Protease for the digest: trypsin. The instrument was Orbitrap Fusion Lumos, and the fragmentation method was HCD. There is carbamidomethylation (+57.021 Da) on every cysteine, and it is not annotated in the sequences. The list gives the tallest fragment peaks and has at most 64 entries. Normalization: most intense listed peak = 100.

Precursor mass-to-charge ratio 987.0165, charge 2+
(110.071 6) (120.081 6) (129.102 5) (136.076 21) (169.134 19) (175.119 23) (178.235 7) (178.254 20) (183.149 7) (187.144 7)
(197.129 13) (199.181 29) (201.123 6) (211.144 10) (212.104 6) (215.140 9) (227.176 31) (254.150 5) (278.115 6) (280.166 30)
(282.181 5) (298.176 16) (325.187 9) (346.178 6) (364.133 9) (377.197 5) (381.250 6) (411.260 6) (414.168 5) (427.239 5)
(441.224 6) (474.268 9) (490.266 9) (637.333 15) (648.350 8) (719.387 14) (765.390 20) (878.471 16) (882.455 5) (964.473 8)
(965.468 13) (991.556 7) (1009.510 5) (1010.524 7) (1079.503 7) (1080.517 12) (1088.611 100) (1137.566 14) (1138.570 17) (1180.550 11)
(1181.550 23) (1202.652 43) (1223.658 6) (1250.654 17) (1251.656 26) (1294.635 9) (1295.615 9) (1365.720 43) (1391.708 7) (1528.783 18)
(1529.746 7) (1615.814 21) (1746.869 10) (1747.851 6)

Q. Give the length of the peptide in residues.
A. 16 amino acid residues.

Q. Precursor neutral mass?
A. 1972.018 Da. Working: subtract the proton mass 1.00728 from the m/z, then multiply by 2.

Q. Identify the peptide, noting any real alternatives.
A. ILMSYYNPLLQYGLER [99%]

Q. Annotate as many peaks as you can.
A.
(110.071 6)[?] (120.081 6)[?] (129.102 5)[?] (136.076 21)[imm(Y)] (169.134 19)[?] (175.119 23)[y1] (178.235 7)[?] (178.254 20)[?] (183.149 7)[int PL-CO] (187.144 7)[?]
(197.129 13)[?] (199.181 29)[a2] (201.123 6)[?] (211.144 10)[int PL] (212.104 6)[int NP] (215.140 9)[?] (227.176 31)[b2] (254.150 5)[?] (278.115 6)[int YN] (280.166 30)[?]
(282.181 5)[?] (298.176 16)[?] (325.187 9)[int NPL] (346.178 6)[?] (364.133 9)[?] (377.197 5)[?] (381.250 6)[?] (411.260 6)[?] (414.168 5)[int SYY] (427.239 5)[b4-H2O]
(441.224 6)[?] (474.268 9)[y4] (490.266 9)[?] (637.333 15)[y5] (648.350 8)[?] (719.387 14)[?] (765.390 20)[y6] (878.471 16)[y7] (882.455 5)[?] (964.473 8)[?]
(965.468 13)[?] (991.556 7)[y8] (1009.510 5)[?] (1010.524 7)[?] (1079.503 7)[?] (1080.517 12)[?] (1088.611 100)[y9] (1137.566 14)[?] (1138.570 17)[?] (1180.550 11)[?]
(1181.550 23)[?] (1202.652 43)[y10] (1223.658 6)[?] (1250.654 17)[?] (1251.656 26)[?] (1294.635 9)[?] (1295.615 9)[?] (1365.720 43)[y11] (1391.708 7)[?] (1528.783 18)[y12]
(1529.746 7)[?] (1615.814 21)[y13] (1746.869 10)[y14] (1747.851 6)[?]